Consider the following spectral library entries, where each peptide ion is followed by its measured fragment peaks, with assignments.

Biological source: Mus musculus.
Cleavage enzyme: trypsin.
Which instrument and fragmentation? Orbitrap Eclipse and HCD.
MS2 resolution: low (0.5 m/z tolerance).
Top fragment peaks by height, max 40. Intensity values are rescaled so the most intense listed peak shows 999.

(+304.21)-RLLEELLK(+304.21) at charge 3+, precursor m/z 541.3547
230.2 53
387.8 51
409.1 78 b4^2+
451.4 244 y1
452.7 71
459.6 67 y5-H2O^2+
473.6 209 b5^2+
529.8 62 b6^2+
530.7 75
557.5 66 b2-NH3
564.5 188 y2
565.5 52 y2 isotope
586.6 117 b7^2+
595.8 89
659.9 128
677.7 85 y3
696.1 87
697.5 119
723.6 87
726.3 58
731.7 967
732.6 264
733.0 239
733.8 683
734.8 999
746.4 101
748.0 78
928.7 71 b5-NH3
929.8 51 b5-NH3 isotope
1058.9 59 b6
1144.0 56
1172.0 62 b7
1301.1 59
1302.1 73
1303.1 67
1308.1 52
1312.1 83
1313.2 66
1314.1 69
1315.1 55
Confidence: 95%